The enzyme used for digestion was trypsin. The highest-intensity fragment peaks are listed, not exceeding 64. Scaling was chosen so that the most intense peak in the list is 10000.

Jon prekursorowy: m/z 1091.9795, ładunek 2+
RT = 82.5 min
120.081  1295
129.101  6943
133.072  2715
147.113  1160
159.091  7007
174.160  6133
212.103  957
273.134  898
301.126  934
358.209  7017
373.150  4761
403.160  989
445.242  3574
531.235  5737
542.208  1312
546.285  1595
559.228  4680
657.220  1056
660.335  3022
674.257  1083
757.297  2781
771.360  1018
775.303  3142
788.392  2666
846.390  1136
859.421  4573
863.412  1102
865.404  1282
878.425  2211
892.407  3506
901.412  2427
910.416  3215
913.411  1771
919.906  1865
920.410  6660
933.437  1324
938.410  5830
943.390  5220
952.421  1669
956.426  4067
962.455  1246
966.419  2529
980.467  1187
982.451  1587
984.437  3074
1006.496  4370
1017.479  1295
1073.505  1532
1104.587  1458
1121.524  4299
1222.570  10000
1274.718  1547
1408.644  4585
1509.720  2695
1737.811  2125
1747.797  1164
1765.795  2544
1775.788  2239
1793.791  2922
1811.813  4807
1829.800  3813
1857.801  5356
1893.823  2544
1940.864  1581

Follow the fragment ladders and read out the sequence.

Precursor: m/z 1091.9795; charge: 2+; neutral mass: 2181.944 Da.

y ions, from the C-terminus, starting at water plus a proton (19.018):
y1 147.113: +128.095 = K
y3 358.209: +211.096 = perhaps N + P (order unknown)
y4 445.242: +87.033 = S
y5 546.285: +101.043 = T
y6 660.335: +114.050 = N
y7 788.392: +128.057 = Q
y8 859.421: +71.029 = A
y9 1006.496: +147.075 = F
y10 1121.524: +115.028 = D
y11 1222.570: +101.046 = T
y12 1408.644: +186.074 = W
MH+ exceeds the last y ion by 774.31, corresponding to residues left unassigned

b series, N-terminal residue first, counted from a proton (1.007):
b 373.150: +372.143 = perhaps W + W
b 559.228: +186.078 = W
b 674.257: +115.029 = D
b 775.303: +101.046 = T

From these steps alone: <gap 372.143>WDTWTDFAQNTS<gap 211.096>K.

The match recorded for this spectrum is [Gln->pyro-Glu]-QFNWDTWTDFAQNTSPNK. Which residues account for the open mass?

Gap 372.143 -> [Gln->pyro-Glu]-QFN (372.143)
Gap 211.096 -> PN (211.096)
The whole peptide comes to 2181.939 Da, against 2181.944 measured.

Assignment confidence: 99%
Peak annotations: 147.11 = y1, 358.21 = y3, 445.24 = y4, 546.29 = y5, 660.34 = y6, 788.39 = y7, 859.42 = y8, 1006.50 = y9, 1121.52 = y10, 1222.57 = y11, 1408.64 = y12, 1509.72 = y13, 373.15 = b3, 559.23 = b4, 674.26 = b5, 775.30 = b6, 129.10 = y1-18, 771.36 = y7-17, 1793.79 = y15-17, 542.21 = b4-17, 657.22 = b5-17, 757.30 = b6-18, 943.39 = b7-18, 531.24 = a4, 212.10 = int. PN, 403.16 = int. WDT, 120.08 = Imm-F, 159.09 = Imm-W